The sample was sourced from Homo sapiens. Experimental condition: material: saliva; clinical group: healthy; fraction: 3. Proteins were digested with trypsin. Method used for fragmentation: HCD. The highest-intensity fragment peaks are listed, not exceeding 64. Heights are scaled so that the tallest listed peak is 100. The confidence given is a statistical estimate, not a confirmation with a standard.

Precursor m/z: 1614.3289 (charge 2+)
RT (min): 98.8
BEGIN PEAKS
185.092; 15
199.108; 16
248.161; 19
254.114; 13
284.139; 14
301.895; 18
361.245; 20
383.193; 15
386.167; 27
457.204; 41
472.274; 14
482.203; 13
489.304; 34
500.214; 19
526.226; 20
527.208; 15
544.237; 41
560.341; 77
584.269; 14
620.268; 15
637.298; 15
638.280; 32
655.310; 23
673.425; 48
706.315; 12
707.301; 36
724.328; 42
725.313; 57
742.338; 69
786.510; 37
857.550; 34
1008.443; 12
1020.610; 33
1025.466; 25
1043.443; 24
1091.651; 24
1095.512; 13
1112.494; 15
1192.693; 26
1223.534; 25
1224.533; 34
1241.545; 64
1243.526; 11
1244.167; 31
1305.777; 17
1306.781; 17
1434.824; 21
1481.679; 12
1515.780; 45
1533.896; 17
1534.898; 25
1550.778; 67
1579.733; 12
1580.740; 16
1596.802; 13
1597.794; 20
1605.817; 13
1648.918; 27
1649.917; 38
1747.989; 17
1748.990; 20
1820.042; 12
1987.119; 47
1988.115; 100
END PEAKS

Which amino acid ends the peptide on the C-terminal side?
K, that is, lysine.

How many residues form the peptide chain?
It contains 31 residues.

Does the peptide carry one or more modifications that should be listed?
No, there is none to report.

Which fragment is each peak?
  248.161 y2
  361.245 y3
  489.304 y4
  560.341 y5
  673.425 y6
  786.510 y7
  857.550 y8
  1020.610 y9
  1091.651 y10
  1192.693 y11
  1305.777 y12
  1434.824 y13
  1533.896 y14
  1648.918 y15
  1747.989 y16
  1987.119 y19
  199.108 b2
  383.193 b4
  584.269 b6
  655.310 b7
  742.338 b8
  1025.466 b10
  1112.494 b11
  1241.545 b12
  1579.733 b16
  472.274 y4-NH3
  637.298 b7-H2O
  638.280 b7-NH3
  724.328 b8-H2O
  725.313 b8-NH3
  1008.443 b10-NH3
  1223.534 b12-H2O
  1605.817 p-NH3^2
  185.092 internal-PS
  284.139 internal-PW
  386.167 internal-PSSN
  457.204 internal-PSSNA
  500.214 internal-PWSE
  544.237 internal-PSSNAS
  1224.533 b12-H2O iso1
  1306.781 y12 iso1
  1534.898 y14 iso1
  1580.740 b16 iso1
  1649.917 y15 iso1
  1748.990 y16 iso1
  1988.115 y19 iso1

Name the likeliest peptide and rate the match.
PTPSSNASPWSEPAAVDVELTAYALLAQLTK - 99%

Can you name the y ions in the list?
y2, y3, y4, y5, y6, y7, y8, y9, y10, y11, y12, y13, y14, y15, y16 and y19.

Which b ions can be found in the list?
b2, b4, b6, b7, b8, b10, b11, b12 and b16.

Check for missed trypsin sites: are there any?
The peptide contains none.

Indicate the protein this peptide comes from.
Alpha-2-macroglobulin-like protein 1 (A2ML1, A8K2U0), residues 1177 to 1207.